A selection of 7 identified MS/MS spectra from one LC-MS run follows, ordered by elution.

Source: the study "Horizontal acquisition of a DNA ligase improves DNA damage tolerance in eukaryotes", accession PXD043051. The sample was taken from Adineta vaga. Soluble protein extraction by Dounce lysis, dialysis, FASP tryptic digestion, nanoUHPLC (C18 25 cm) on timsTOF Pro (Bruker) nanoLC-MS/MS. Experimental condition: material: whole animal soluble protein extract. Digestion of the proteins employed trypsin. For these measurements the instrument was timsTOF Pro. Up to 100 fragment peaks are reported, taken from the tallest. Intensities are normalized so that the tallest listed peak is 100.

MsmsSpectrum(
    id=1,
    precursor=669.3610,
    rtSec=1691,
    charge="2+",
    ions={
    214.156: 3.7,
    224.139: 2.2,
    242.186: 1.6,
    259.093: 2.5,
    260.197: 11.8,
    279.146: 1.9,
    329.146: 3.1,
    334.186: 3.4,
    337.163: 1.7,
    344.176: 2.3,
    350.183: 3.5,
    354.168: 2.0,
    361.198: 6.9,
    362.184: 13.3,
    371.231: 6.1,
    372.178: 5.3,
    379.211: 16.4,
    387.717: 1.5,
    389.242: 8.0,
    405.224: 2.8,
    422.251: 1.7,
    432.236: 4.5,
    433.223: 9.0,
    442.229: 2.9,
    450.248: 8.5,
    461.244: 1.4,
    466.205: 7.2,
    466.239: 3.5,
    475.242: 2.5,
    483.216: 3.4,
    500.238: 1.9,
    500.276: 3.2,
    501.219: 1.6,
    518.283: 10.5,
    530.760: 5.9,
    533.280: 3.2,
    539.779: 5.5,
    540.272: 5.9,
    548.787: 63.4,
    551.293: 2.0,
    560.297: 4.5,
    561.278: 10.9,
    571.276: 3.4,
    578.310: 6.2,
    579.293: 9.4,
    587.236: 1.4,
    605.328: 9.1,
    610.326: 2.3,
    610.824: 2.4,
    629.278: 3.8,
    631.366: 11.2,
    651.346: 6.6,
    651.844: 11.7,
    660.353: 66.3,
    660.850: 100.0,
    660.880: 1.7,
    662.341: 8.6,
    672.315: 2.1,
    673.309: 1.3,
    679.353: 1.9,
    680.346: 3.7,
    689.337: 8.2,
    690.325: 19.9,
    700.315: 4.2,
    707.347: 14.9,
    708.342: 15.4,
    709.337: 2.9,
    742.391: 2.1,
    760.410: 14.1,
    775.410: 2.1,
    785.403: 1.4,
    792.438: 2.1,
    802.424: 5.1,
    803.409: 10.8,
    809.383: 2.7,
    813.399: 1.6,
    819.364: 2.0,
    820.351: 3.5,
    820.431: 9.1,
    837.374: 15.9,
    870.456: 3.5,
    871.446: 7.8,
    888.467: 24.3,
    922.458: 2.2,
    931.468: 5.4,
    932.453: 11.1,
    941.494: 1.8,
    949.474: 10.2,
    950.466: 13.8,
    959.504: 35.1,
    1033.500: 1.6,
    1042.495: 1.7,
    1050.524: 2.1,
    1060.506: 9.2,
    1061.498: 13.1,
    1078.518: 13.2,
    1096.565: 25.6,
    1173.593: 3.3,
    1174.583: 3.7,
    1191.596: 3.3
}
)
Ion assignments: {"y2": 260.197, "y3": 389.242, "y4": 518.283, "y5": 631.366, "y6": 760.410, "y7": 888.467, "y8": 959.504, "y9": 1096.565, "y9++": 548.787, "y10++": 605.328, "b3": 379.211, "b4": 450.248, "b5": 578.310, "b6": 707.347, "b7": 820.431, "b8": 949.474, "b8++": 475.242, "b9": 1078.518, "b10": 1191.596, "y2-H2O": 242.186, "y3-H2O": 371.231, "y4-H2O": 500.276, "y7-H2O": 870.456, "y7-NH3": 871.446, "y8-H2O": 941.494, "y9-H2O++": 539.779, "y9-NH3++": 540.272, "b2-H2O": 224.139, "b3-H2O": 361.198, "b3-NH3": 362.184, "b4-H2O": 432.236, "b4-NH3": 433.223, "b5-H2O": 560.297, "b5-NH3": 561.278, "b6-H2O": 689.337, "b6-NH3": 690.325, "b7-H2O": 802.424, "b7-NH3": 803.409, "b8-H2O": 931.468, "b8-NH3": 932.453, "b8-H2O++": 466.239, "b9-H2O": 1060.506, "b9-NH3": 1061.498, "b9-H2O++": 530.760, "b10-H2O": 1173.593, "b10-NH3": 1174.583, "a2": 214.156, "a4": 422.251, "a6": 679.353, "a7": 792.438, "a9": 1050.524, "parent-H2O++": 660.353, "parent-NH3++": 660.850, "internal EE": 259.093, "internal AQE": 329.146, "internal HAQ": 337.163, "internal EIE-H2O": 354.168, "internal EIE": 372.178, "internal AQEI": 442.229, "internal HAQE": 466.205, "internal QEIE": 500.238, "internal EIEE": 501.219}
Hits:
#1 QIHAQEIEELK: 99%
Modified residues: none | Mass error: +6.5 ppm | Share of listed intensity explained: 81%

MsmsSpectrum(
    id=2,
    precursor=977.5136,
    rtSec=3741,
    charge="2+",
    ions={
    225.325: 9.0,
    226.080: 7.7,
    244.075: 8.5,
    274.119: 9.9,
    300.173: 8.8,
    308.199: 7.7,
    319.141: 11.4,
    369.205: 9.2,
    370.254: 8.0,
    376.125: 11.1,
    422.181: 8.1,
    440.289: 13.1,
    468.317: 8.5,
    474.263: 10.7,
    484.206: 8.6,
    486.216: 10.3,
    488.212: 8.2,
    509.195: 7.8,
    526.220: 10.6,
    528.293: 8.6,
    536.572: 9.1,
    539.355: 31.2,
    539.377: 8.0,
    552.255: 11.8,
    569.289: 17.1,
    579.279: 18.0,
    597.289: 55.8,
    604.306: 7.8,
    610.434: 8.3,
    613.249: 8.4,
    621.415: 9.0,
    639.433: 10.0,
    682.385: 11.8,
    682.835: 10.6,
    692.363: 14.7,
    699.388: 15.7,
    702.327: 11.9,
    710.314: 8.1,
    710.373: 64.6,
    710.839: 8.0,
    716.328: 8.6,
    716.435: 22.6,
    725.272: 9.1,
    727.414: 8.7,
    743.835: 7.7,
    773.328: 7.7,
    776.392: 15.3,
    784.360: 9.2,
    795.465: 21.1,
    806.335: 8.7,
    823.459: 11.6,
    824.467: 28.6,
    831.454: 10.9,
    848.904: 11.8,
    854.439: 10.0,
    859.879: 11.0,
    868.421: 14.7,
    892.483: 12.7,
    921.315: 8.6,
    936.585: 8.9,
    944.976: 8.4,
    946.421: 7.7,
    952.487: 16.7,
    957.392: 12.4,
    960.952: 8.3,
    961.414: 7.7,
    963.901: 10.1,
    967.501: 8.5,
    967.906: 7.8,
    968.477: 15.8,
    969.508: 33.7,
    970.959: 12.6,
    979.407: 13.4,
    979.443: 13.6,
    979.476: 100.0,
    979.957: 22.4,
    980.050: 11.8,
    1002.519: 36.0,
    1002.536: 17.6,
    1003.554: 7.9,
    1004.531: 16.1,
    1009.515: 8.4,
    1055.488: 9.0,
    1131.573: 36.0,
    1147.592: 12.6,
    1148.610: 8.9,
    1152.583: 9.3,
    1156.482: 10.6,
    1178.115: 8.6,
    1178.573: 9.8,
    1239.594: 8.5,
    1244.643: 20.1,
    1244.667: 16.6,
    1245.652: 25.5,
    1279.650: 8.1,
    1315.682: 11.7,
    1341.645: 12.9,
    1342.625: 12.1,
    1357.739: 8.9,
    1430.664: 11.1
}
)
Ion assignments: {"y6": 716.435, "y7": 831.454, "y9": 1002.519, "y10": 1131.573, "y11": 1244.643, "y12": 1357.739, "b4": 484.206, "b5": 597.289, "b6": 710.373, "b7": 823.459, "b8": 952.487, "b9": 1009.515, "b5-H2O": 579.279, "b6-H2O": 692.363, "a7": 795.465, "y11 iso1": 1245.652}
Hits:
#1 (pyro)-QKDELILEGNDIELVSR: 99%
Modified residues: cyclisation to pyroglutamate on the N-terminus | Mass error: +3.7 ppm | Share of listed intensity explained: 27%

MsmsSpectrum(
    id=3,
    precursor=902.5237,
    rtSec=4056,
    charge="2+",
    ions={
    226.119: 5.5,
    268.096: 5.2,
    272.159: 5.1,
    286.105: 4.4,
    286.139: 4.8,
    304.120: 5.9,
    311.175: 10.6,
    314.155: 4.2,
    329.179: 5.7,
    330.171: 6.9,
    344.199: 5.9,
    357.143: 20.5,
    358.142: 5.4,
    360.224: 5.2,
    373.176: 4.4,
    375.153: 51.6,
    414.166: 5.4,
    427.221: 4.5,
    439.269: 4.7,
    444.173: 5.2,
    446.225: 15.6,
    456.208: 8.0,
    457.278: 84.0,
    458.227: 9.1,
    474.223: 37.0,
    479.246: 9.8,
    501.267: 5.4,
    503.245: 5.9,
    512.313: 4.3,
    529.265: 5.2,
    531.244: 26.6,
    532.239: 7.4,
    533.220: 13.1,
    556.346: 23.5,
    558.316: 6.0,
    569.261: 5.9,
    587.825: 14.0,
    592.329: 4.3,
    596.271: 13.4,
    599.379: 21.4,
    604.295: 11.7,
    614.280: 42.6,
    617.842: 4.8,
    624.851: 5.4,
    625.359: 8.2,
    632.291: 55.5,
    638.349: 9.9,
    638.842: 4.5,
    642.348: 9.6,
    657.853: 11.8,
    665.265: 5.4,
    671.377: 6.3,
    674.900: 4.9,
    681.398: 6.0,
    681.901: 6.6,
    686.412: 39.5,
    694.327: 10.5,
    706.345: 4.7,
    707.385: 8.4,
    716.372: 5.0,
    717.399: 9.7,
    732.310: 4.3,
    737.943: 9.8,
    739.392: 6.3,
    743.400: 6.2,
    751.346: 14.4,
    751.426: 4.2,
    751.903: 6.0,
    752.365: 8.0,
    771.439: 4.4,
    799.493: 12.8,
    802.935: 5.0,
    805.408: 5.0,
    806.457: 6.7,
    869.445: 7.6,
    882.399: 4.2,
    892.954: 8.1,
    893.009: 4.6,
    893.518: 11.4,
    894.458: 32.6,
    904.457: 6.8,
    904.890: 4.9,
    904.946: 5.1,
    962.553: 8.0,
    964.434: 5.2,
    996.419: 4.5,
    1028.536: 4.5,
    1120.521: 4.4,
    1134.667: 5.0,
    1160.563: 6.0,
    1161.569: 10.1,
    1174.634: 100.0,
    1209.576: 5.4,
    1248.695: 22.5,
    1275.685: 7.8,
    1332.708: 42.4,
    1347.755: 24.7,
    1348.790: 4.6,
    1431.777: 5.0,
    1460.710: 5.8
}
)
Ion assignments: {"y4": 360.224, "y5": 457.278, "y6": 556.346, "y7": 671.377, "y14++": 681.398, "y15++": 737.943, "b3": 330.171, "b12": 1248.695, "b12++": 624.851, "b13": 1347.755, "b15++": 751.426, "parent-H2O++": 893.518, "y14++ iso1": 681.901}
Hits:
#1 SLEIPRPIAGVDVPGVGK: 90%
Modified residues: none | Mass error: +4.1 ppm | Share of listed intensity explained: 18%
Probably mixed in: SDTAVGTPDYISPEILK (2+), giving b4 375.153, b5 474.223, b6 531.244, y5 599.379, b7 632.291, y6 686.412, y7 799.493, y8 962.553, b11 1120.521, y10 1174.634, y11 1275.685, y12 1332.708, y13 1431.777

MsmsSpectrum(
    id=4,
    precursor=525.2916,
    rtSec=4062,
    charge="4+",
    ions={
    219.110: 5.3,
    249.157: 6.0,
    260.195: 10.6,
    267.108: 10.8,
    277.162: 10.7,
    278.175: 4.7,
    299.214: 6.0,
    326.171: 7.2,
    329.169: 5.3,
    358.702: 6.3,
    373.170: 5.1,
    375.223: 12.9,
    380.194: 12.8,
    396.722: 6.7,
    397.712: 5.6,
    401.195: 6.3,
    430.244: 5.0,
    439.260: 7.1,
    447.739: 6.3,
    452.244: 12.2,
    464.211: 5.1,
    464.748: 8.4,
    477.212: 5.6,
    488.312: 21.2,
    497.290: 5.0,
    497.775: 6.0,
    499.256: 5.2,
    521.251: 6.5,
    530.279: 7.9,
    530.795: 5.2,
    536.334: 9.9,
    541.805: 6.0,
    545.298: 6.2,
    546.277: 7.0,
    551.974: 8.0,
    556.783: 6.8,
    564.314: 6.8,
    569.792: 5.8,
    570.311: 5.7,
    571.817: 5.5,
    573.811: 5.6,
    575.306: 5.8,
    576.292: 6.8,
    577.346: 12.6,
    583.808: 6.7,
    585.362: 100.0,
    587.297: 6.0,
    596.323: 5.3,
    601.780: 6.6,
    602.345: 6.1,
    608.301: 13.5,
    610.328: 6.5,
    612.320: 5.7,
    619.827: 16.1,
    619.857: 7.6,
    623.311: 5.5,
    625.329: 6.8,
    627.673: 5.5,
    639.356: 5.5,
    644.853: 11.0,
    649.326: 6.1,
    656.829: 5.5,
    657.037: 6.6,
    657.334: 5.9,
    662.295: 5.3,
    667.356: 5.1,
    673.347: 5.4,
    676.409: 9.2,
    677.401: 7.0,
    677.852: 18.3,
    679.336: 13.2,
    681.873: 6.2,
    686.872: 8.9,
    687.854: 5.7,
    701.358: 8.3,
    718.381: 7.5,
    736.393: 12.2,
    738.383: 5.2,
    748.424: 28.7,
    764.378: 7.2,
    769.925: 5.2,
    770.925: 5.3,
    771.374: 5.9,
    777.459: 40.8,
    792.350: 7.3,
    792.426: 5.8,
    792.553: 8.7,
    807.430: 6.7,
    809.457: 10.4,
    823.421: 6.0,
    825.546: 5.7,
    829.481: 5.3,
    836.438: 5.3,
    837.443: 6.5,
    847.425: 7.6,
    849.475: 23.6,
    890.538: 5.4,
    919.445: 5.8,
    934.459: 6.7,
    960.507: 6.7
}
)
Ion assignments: {"y2": 260.195, "y3": 375.223, "y4": 488.312, "y5": 585.362, "y6": 748.424, "y7": 849.475, "y12++": 718.381, "b7": 792.426, "b7++": 396.722, "b15+++": 575.306, "y8-H2O": 960.507, "y11-H2O++": 644.853, "b8-NH3++": 452.244, "b12-NH3++": 667.356, "internal PLD": 326.171, "internal HLE": 380.194}
Hits:
#1 IALDHLEKISETYPLDLK: 90%
Modified residues: none | Mass error: +0.7 ppm | Share of listed intensity explained: 31%

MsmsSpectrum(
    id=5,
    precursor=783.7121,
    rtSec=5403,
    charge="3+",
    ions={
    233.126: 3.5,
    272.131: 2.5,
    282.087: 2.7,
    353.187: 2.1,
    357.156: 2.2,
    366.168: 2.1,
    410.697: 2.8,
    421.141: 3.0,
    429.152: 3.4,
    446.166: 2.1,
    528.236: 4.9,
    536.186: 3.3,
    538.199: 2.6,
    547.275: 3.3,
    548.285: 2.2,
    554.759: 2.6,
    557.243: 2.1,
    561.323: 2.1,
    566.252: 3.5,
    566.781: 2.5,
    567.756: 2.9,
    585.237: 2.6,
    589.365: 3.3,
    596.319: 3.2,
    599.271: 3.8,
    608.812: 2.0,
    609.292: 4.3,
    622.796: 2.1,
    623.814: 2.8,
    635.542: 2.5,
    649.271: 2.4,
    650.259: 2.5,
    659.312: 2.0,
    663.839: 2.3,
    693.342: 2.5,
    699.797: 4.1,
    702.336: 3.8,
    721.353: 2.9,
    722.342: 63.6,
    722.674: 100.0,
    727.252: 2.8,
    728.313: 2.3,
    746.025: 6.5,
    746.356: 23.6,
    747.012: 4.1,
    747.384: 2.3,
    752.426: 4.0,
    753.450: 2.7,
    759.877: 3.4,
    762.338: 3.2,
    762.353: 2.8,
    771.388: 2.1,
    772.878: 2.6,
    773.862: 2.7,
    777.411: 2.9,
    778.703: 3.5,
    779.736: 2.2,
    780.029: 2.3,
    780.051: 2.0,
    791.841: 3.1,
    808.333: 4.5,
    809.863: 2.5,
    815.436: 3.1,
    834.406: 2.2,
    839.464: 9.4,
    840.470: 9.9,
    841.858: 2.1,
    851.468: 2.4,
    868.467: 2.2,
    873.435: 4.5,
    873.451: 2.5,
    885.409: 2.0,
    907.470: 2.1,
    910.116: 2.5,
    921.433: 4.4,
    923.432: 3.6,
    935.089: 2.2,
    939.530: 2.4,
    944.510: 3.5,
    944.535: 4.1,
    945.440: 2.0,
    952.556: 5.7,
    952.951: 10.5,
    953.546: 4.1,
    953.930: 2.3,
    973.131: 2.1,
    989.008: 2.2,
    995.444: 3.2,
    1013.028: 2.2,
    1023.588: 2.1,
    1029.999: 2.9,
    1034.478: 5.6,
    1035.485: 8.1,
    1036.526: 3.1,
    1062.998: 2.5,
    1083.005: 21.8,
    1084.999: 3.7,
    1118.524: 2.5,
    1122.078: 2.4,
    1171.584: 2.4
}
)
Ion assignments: {"y5": 547.275, "y8": 921.433, "y10": 1171.584, "y12++": 702.336, "y16++": 952.951, "y17++": 1034.478, "y18++": 1083.005, "y18+++": 722.342, "y19++": 1118.524, "b13++": 771.388, "b18-H2O++": 1035.485, "y18+++ iso1": 722.674}
Hits:
#1 LAPYC(cam)DLIMTHLLTC(cam)LGDDK: 90%
Modified residues: carbamidomethylation on C5 and carbamidomethylation on C15 | Mass error: -3.0 ppm | Share of listed intensity explained: 44%

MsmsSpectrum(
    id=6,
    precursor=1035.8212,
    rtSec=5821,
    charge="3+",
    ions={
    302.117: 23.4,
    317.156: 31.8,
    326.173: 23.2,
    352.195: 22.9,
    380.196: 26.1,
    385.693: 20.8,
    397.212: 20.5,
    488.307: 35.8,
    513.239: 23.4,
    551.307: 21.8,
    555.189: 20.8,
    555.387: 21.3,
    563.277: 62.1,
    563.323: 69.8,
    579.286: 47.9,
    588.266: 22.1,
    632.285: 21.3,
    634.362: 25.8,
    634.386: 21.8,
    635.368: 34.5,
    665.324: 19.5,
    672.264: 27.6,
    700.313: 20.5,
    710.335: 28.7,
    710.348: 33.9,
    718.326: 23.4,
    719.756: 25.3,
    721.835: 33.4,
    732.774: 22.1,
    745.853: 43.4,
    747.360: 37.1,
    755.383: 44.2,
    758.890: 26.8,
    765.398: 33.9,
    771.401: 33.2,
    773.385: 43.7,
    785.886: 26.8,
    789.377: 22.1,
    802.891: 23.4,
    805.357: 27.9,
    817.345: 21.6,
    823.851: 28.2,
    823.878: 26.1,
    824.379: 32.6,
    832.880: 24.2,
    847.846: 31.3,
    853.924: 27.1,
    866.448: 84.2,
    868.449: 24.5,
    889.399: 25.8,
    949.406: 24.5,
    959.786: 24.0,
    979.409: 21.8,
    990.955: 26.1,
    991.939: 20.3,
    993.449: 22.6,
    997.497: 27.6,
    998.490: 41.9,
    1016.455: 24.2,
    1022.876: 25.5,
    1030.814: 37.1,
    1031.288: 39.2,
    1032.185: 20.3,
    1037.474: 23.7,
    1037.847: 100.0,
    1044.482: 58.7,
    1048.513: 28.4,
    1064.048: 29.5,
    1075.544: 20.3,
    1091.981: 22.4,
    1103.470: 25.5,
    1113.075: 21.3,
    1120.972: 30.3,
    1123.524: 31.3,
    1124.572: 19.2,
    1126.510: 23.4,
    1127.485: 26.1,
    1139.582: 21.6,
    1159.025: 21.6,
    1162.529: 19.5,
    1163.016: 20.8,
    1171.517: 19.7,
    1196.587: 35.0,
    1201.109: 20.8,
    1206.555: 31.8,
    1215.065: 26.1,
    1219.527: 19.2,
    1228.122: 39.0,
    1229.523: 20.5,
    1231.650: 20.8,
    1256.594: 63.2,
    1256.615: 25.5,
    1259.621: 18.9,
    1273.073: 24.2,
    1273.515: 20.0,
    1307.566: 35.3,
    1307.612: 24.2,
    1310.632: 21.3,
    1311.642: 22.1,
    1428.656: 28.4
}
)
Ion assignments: {"y5": 563.323, "y6": 634.362, "y7": 765.398, "y8": 866.448, "y9": 997.497, "y10++": 563.277, "y11": 1196.587, "y12": 1310.632, "y19++": 1016.455, "y21++": 1123.524, "b8": 773.385, "y23-NH3++": 1215.065, "b8-H2O": 755.383, "y12 iso1": 1311.642}
Hits:
#1 LGAMDATLSTLESEASSMNAQMTMASVMVK: 90%
Modified residues: none | Mass error: +6.7 ppm | Share of listed intensity explained: 19%

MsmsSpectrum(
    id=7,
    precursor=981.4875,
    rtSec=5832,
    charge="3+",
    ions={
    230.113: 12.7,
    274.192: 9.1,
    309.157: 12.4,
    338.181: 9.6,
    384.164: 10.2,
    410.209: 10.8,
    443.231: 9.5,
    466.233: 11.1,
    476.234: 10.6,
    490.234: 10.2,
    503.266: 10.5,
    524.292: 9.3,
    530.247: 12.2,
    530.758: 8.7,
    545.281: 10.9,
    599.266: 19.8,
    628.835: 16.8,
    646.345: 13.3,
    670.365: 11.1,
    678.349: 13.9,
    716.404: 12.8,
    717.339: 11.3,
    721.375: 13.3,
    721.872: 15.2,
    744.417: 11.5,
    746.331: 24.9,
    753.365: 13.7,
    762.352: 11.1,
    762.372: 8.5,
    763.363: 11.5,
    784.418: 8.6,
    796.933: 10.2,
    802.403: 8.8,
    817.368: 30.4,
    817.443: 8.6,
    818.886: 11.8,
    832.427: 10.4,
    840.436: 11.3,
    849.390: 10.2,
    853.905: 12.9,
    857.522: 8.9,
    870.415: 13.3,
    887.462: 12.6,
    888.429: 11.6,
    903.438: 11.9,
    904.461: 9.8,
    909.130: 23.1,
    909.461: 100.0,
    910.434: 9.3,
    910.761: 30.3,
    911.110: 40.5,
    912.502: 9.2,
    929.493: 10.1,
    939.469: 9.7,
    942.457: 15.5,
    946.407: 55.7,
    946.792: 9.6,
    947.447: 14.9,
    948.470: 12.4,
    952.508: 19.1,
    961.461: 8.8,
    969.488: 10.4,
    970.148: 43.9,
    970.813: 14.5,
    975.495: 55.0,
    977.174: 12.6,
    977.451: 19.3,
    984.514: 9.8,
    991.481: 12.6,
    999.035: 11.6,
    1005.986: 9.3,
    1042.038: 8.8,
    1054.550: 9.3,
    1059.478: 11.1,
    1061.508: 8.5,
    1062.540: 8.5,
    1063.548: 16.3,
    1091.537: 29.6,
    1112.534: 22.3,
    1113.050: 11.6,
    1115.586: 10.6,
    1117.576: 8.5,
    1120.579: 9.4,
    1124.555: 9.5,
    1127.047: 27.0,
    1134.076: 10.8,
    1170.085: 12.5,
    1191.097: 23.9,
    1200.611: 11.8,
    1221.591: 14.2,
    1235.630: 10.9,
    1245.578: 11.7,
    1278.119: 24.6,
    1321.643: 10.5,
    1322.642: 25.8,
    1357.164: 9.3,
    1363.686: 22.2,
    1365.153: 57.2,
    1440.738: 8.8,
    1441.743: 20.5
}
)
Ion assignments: {"y2": 338.181, "y4": 599.266, "y5": 746.331, "y6": 817.368, "y7": 946.407, "y8": 1059.478, "y8++": 530.247, "y9": 1245.578, "y11++": 717.339, "y19++": 1091.537, "y21++": 1221.591, "y22++": 1278.119, "y23++": 1321.643, "y24++": 1357.164, "b2": 230.113, "b19++": 999.035, "b20++": 1063.548, "y6-CH4SO": 753.365, "b16-H2O++": 796.933, "b17-H2O++": 840.436, "b20-H2O++": 1054.550, "parent-H2O+++": 975.495}
Hits:
#1 QTASLIFLHGLGDVGTSWLEAFNM(ox)YR: 98%
Modified residues: oxidation on M24 | Mass error: -0.9 ppm | Share of listed intensity explained: 26%